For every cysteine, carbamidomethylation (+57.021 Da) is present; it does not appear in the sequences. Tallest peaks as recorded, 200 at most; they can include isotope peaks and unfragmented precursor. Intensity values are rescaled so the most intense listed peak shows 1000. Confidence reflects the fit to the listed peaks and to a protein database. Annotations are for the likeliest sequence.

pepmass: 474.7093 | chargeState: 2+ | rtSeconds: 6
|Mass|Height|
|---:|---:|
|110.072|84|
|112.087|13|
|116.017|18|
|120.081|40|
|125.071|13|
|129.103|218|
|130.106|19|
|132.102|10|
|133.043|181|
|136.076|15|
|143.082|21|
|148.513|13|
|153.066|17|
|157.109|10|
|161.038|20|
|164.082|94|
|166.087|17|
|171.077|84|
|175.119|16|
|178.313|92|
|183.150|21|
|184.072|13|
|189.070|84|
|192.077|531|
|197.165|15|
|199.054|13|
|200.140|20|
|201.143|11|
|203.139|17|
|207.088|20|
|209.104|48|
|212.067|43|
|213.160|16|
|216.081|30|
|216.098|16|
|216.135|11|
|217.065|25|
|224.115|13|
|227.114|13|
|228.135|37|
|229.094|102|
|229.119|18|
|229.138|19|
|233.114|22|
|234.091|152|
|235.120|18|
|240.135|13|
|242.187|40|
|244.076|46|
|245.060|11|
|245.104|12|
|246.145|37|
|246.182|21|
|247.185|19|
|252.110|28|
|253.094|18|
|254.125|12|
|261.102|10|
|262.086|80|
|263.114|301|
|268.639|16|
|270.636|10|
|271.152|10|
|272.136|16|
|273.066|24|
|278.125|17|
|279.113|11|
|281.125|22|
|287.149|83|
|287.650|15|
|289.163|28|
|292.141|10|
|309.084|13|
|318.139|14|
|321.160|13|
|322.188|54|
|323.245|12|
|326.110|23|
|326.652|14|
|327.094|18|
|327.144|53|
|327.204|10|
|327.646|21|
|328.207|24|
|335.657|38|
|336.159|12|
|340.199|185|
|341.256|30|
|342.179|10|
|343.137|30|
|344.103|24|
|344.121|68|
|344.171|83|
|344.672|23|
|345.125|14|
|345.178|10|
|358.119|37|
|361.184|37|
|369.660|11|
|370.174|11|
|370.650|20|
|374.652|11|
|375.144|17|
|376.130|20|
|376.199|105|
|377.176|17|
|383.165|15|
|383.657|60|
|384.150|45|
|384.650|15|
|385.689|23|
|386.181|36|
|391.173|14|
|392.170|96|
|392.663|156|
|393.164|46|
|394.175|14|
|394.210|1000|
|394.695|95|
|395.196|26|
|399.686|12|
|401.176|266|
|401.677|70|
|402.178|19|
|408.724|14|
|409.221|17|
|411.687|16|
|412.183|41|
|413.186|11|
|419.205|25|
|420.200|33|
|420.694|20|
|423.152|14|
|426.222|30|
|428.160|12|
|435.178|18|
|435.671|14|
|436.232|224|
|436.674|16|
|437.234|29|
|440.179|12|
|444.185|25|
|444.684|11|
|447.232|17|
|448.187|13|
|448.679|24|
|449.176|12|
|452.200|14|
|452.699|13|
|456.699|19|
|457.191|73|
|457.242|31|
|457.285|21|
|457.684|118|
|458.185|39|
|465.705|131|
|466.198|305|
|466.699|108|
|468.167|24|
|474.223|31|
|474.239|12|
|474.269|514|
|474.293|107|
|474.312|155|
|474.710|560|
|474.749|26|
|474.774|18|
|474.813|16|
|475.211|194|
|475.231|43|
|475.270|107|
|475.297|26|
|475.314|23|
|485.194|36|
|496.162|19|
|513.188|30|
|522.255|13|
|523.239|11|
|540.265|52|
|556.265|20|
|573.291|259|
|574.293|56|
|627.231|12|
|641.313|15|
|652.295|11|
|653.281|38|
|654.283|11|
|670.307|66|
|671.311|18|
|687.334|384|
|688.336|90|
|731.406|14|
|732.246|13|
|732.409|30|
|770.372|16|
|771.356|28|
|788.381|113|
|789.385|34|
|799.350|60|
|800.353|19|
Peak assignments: prec²⁺ (474.710), y5 (687.334), prec-NH3²⁺ (466.198), y4 (573.291), y3 (436.232), a1 (133.043), a2 (234.091), prec-H2O²⁺ (465.705), y6 (788.381), prec-NH3²⁺ 13C (466.699), b6²⁺ (392.170), y6²⁺ (394.695), y5 13C (688.336), H immonium (110.072), y5²⁺ (344.171), y4²⁺ (287.149), b2 (262.086), y5-NH3 (670.307), b6-NH3²⁺ (383.657), y4 13C (574.293), y2 (322.188), b2-H2O (244.076), F immonium (120.081), y5-NH3²⁺ (335.657), b3-H2O (358.119), a4 (485.194), y6-NH3²⁺ (386.181), y6 13C (789.385), b4 (513.188), y3 13C (437.234), y6-NH3 (771.356), y6²⁺ 13C (395.196), y3-NH3 (419.205), y6-H2O²⁺ (385.689), y5²⁺ 13C (344.672), b3 (376.130), y4-NH3 (556.265), b4-NH3 (496.162), y5-NH3 13C (671.311), y1 (166.087), y6-H2O (770.372), b6-H2O²⁺ (383.165), y4²⁺ 13C (287.650), R-NH3 immonium (112.087), int(NHNR) (522.255), y5-NH3²⁺ 13C (336.159), b5 (627.231)
Rank 1: CTNHNRF 0.99
Elemental formula: C38H57N15O12S; Calculated monoisotopic mass: 947.4032 Da; Mass error: +0.9 ppm; Backbone bonds with an ion: 6 of 6; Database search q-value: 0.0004; Specificity: one end was not made by the enzyme; Order not shown by the fragments: none

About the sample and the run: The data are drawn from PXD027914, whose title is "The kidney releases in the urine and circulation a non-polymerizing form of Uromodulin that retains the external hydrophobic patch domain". Species of origin: Homo sapiens. Conditions of this sample: method: Orbitrap Fusion Lumos, chymotrypsin digest, EThcD. Peptides were generated by digestion with chymotrypsin. Fragmentation mode: HCD.